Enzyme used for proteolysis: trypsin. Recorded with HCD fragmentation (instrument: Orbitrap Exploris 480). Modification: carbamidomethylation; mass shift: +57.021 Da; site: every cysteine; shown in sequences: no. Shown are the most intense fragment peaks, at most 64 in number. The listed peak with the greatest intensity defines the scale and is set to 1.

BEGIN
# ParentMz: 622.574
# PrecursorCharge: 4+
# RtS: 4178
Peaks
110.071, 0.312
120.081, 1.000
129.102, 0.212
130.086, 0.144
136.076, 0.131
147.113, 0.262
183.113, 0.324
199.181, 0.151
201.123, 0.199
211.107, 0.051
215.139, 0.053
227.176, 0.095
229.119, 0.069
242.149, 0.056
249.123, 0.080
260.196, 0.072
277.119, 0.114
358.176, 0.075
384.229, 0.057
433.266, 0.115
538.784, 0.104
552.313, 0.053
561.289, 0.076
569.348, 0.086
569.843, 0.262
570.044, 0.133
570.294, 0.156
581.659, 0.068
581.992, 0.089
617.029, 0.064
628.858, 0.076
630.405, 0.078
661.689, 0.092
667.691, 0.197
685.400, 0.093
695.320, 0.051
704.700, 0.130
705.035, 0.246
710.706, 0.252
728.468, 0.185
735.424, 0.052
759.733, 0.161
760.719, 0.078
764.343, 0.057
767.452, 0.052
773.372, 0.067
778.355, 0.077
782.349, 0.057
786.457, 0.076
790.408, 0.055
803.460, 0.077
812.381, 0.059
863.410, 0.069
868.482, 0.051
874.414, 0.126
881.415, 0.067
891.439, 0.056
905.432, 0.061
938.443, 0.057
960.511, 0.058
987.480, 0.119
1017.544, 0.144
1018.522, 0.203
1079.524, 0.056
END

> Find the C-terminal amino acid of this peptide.
Lysine [K].

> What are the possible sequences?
{"(pyro)-QVFEEEHHVLYLDHGGVIAAIK": "confident, 99%"}

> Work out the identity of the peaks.
110.071  Imm-H
120.081  Imm-F
129.102  y1-H2O
130.086  y1-NH3
136.076  Imm-Y
147.113  y1
183.113  a2
201.123  int LD-CO
211.107  b2
229.119  int LD
249.123  int FE-CO
260.196  y2
277.119  int FE
358.176  b3
433.266  y9²⁺
570.044  y20⁴⁺
570.294  y20⁴⁺ iso1
581.659  y16³⁺
581.992  y16³⁺ iso1
628.858  y12²⁺
667.691  y18³⁺
685.400  y13²⁺
710.706  y19³⁺
728.468  y8
759.733  y20³⁺
803.460  y15²⁺